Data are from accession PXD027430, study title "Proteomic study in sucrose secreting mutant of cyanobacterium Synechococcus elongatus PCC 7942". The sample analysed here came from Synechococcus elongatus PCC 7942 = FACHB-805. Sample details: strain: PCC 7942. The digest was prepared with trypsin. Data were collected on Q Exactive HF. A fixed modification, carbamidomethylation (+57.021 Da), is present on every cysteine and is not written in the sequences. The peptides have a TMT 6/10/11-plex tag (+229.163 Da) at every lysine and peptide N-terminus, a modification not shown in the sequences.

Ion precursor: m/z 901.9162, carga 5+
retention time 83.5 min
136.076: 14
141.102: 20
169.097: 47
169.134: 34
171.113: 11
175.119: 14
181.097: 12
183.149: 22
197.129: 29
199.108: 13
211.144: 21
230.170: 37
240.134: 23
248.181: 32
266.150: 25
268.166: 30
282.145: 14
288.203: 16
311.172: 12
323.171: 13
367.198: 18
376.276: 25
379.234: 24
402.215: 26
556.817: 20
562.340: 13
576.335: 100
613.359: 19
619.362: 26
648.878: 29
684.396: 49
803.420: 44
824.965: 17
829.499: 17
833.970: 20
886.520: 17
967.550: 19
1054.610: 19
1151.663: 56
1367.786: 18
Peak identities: y1 +K = 376.276; y3 +GE = 562.340; y4 +G = 619.362; y6 +PL = 829.499; y7 +G = 886.520; y9 +PA = 1054.610; y10 +P = 1151.663; y10^2+ = 576.335; b6 = 803.420; b6^2+ = 402.215; b9^2+ +PIV = 556.817; b10^2+ +I = 613.359; b11^2+ +A = 648.878; b12 +A = 1367.786; b12^2+ = 684.396; b15^2+ +PTT = 833.970; b18^2+ +PVA = 967.550; b15-H2O^2+ = 824.965; int AP-CO = 141.102; int AP = 169.097; int PV-CO = 169.134; int VA = 171.113; int PT-H2O = 181.097; int PI-CO = 183.149; int PV = 197.129; int PT = 199.108; int PI = 211.144; int AAP = 240.134; int PAP = 266.150; int PVA = 268.166; int PAAA = 311.172; int PPAG = 323.171; int PAPT = 367.198; int PAPL = 379.234; intact tag = 230.170
Best hit: RGSTGDPIVIAAPTTPVAVAPVPAPLPAPTPAAAPPAGPLGGEK (fairly high)
Matched intensity: 91%
Backbone bonds with an ion: 14 of 43
Neutral mass: 4504.545 Da
Residues the ladder does not order: R1-D6, P7-V9, P13-T15, P16-A18, V19-A34, P36-A37, P39-L40, G42-E43